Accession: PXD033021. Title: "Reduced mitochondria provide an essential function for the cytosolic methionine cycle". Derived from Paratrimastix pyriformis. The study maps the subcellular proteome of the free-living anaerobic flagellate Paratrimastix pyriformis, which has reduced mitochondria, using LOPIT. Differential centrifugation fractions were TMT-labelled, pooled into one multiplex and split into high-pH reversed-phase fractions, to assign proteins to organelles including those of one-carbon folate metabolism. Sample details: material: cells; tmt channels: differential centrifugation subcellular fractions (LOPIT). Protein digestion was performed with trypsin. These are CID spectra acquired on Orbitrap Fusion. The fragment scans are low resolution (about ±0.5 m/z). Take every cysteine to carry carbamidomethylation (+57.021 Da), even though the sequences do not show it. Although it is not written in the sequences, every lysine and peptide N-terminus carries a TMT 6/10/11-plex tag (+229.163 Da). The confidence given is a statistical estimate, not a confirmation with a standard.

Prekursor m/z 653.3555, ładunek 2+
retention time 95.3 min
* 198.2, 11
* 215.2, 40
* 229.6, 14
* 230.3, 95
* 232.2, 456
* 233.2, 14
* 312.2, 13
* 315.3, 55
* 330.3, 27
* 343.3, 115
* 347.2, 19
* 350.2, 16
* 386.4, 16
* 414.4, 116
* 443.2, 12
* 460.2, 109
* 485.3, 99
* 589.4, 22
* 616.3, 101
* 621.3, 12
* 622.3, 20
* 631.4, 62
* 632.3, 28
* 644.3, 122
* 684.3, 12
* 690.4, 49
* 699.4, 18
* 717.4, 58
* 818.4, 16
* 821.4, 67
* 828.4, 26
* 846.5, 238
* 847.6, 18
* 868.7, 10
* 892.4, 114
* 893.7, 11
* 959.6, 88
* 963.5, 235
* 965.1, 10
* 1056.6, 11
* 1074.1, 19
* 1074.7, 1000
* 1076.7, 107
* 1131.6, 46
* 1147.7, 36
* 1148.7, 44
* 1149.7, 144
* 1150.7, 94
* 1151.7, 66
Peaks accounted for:
  232.2 y2
  347.2 y3
  460.2 y4
  589.4 y5
  690.4 y6
  821.4 y7
  892.4 y8
  963.5 y9
  343.3 b1
  414.4 b2
  485.3 b3
  616.3 b4
  717.4 b5
  846.5 b6
  959.6 b7
  1074.7 b8
  1131.6 b9
  215.2 y2-NH3
  330.3 y3-NH3
  699.4 b5-H2O
  828.4 b6-H2O
  1056.6 b8-H2O
  315.3 a1
  386.4 a2
  644.3 parent-H2O^2
  847.6 b6 iso1
Possible identities:
1. LAAMTELDGR, 99%
Elemental formula: C52[13C]4H97N14[15N]O18S
Mass error: +0.2 ppm
Cleavages seen: 9 of 9
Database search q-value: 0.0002
Neutral mass: 1304.696 Da